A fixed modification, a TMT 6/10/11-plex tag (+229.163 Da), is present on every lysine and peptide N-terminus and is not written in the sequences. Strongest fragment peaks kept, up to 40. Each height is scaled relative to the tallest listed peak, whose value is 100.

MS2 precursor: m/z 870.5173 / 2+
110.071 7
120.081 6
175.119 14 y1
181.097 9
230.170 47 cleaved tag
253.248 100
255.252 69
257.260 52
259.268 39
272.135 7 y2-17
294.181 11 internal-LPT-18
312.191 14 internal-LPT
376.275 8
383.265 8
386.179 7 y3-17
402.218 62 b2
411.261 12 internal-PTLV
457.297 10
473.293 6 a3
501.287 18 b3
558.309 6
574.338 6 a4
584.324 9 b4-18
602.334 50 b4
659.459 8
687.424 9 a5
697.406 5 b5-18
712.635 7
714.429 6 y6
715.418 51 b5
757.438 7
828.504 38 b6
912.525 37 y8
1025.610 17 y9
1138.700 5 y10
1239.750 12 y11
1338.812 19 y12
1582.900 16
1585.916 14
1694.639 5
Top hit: GDVTILPTLVVNNR, firm
Mods: only the fixed ones
Formula: C74[13C]4H135N20[15N]O23
Error: +3.2 ppm
Explained intensity: 55%
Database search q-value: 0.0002
Neutral mass: 1739.020 Da

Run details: The sample comes from Lathyrus oleraceus subsp. oleraceus. The sample: material: seed protein isolate. Digestion protease: trypsin. These spectra were measured on Q Exactive.